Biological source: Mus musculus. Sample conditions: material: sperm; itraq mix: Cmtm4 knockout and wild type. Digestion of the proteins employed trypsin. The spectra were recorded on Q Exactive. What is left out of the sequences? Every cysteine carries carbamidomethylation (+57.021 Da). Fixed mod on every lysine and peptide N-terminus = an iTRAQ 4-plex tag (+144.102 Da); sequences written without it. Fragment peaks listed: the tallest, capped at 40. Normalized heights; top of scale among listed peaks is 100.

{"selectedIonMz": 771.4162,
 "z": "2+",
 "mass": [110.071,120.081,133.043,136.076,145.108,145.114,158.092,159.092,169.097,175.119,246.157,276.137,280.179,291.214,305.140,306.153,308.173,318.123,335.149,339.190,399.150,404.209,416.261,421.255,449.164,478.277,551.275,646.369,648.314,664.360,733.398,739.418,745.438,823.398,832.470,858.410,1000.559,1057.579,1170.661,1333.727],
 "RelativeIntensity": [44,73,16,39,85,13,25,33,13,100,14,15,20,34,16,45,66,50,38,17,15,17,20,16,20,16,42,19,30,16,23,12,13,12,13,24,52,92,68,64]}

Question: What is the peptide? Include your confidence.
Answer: YLGPAVLM[Oxidation]QAYR, confident, 99%

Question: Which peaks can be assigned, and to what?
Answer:
- 175.119: y1
- 308.173: b1
- 421.255: b2
- 478.277: b3
- 646.369: b5
- 745.438: b6
- 158.092: y1-NH3
- 733.398: y6-CH4SO
- 832.470: y7-CH4SO
- 1000.559: y9-CH4SO
- 1057.579: y10-CH4SO
- 1170.661: y11-CH4SO
- 280.179: a1
- 739.418: precursor-CH4SO²⁺
- 136.076: imm(Y)
- 145.108: intact tag

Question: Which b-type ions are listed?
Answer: b1, b2, b3, b5 and b6.

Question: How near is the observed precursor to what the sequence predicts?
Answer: Error -1.0 ppm vs. calculated m/z 771.4170.

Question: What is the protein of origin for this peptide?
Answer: Succinate dehydrogenase [ubiquinone] iron-sulfur subunit, mitochondrial (Sdhb, Q9CQA3), residues 208 to 219.